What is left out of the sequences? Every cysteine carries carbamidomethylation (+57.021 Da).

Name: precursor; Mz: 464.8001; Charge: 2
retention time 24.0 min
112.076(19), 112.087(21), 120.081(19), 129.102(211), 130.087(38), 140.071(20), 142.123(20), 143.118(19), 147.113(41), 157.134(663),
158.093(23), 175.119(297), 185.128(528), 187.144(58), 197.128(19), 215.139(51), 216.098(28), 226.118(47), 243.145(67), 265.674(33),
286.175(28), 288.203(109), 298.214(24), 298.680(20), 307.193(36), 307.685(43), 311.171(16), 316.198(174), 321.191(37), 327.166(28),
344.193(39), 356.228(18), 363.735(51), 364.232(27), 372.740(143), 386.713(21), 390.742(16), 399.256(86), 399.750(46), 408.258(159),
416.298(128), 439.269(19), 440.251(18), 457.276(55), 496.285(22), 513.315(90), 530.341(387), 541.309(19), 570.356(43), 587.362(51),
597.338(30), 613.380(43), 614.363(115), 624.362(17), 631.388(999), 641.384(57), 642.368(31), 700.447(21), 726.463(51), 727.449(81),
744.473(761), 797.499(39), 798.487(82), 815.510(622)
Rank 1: IALTNKIR
Certainty: secure, 99%
Other contenders: none in contention
PTMs: none
Theoretical neutral mass: 927.5866 Da
Mass error: -1.0 ppm
Matched intensity: 86%
Bonds covered: 7 of 7
Residues whose order the peaks leave open: none
Ions assigned: y1 (175.119), y2 (288.203), y3 (416.298), y4 (530.341), y4 2+ (265.674), y5 (631.388), y5 2+ (316.198), y6 (744.473), y6 2+ (372.740), y7 (815.510), y7 2+ (408.258), b2 (185.128), b3 (298.214), b4 (399.256), y1-NH3 (158.093), y4-NH3 (513.315), y5-H2O (613.380), y5-NH3 (614.363), y5-H2O 2+ (307.193), y5-NH3 2+ (307.685), y6-H2O (726.463), y6-NH3 (727.449), y6-H2O 2+ (363.735), y7-H2O (797.499), y7-NH3 (798.487), a2 (157.134), int LT-CO (187.144), int LT-H2O (197.128), int LT (215.139), int TN (216.098), int NK (243.145), int ALT (286.175), int TNK (344.193), int NKI (356.228), int LTNK (457.276), immonium R-NH3 (112.087)

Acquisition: Sample conditions: run type: standard. For these spectra the fragmentation method was HCD. The peptides are synthetic standards.